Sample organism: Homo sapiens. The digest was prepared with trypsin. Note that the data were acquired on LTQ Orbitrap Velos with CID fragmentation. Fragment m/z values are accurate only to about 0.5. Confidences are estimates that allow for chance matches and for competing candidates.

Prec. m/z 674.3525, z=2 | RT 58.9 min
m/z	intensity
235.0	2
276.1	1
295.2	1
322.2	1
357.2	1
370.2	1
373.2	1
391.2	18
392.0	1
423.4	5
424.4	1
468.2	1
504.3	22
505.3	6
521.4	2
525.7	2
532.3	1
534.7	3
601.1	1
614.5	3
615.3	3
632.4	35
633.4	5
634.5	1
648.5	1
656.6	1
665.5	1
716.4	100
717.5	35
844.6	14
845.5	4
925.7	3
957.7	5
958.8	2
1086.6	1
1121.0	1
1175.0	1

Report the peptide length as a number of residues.
11 residues in total.

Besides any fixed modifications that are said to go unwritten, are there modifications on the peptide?
None.

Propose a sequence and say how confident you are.
DFQLQPPVTFR [high]

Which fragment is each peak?
y(3) +TFR = 423.4; y(6) +PPV = 716.4; y(7) +Q = 844.6; y(8) +L = 957.7; b(3) +DFQ = 391.2; b(4) +L = 504.3; b(5) +Q = 632.4; b(8) +PPV = 925.7; b(5)-H2O = 614.5; b(3) isotope = 392.0; y(3) isotope = 424.4; b(5) isotope = 633.4; y(6) isotope = 717.5; y(7) isotope = 845.5; y(8) isotope = 958.8

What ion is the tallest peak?
The peak at m/z 716.4 is y(6): the last 6 residues (PPVTFR), charge 1+.

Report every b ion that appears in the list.
b3, b4, b5 and b8.

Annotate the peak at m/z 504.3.
The ion at m/z 504.3 is b(4), corresponding to the first 4 residues (DFQL), charge 1+.